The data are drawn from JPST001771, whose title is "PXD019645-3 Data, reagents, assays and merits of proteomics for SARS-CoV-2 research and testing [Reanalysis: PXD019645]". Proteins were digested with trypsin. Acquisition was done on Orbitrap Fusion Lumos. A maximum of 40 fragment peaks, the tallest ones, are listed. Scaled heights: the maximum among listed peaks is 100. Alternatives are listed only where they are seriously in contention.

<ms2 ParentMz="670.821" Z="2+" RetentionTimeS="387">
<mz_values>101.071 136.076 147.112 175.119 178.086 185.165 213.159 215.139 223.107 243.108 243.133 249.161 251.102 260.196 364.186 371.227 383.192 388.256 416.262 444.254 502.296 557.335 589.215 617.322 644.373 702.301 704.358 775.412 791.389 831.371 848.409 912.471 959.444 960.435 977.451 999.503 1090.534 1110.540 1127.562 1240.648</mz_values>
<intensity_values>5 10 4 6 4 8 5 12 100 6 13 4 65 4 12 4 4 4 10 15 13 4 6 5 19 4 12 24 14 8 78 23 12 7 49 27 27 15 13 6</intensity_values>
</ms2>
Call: SYLEGSSDNQLK
Assignment confidence: almost certain
Competing matches: none found
Chemical formula: C56H89N15O23; Theoretical neutral mass: 1339.6256 Da; Bond coverage: 10 of 11; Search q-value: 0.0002
Marked peaks: {"imm(Q)": 101.071, "imm(Y)": 136.076, "y1": 147.112, "int(LE-CO)": 215.139, "a2": 223.107, "int(NQ)": 243.108, "int(LE)": 243.133, "b2": 251.102, "y2": 260.196, "b3": 364.186, "y3-NH3": 371.227, "y3": 388.256, "y4": 502.296, "y5": 617.322, "y6": 704.358, "y7": 791.389, "y8": 848.409, "y9-H2O": 959.444, "y9": 977.451, "y10": 1090.534}
Probable co-eluting peptide: VLQSHMSLPATR (2+, m/z 670.36): y1 175.119, b2 213.159, y4 444.254, y5 557.335, y6 644.373, y7 775.412, y8 912.471, y9 999.503, y10 1127.562, y11 1240.648